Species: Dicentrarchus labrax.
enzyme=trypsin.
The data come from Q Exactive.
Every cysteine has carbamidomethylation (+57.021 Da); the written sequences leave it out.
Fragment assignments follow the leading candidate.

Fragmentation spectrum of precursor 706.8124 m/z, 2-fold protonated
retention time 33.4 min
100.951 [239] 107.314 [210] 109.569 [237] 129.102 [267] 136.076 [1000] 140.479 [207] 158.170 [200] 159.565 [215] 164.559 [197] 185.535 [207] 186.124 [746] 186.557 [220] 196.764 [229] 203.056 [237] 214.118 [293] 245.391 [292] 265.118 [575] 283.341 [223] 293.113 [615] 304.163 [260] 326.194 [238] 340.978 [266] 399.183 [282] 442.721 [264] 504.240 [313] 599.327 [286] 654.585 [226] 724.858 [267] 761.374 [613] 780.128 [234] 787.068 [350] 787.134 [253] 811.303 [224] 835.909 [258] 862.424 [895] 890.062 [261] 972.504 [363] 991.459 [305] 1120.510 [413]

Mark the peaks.
136.076 = imm(Y), 265.118 = a2, 293.113 = b2, 304.163 = y2, 504.240 = y4, 761.374 = y7, 862.424 = y8, 991.459 = y9, 1120.510 = y10

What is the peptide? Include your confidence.
YEEETGSLAEER
Reliability: almost certain, 99%

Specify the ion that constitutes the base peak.
For m/z 136.076, the assignment is imm(Y): the immonium ion of tyrosine.

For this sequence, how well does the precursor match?
The calculated value is m/z 706.8124, and the resulting error is -0.1 ppm.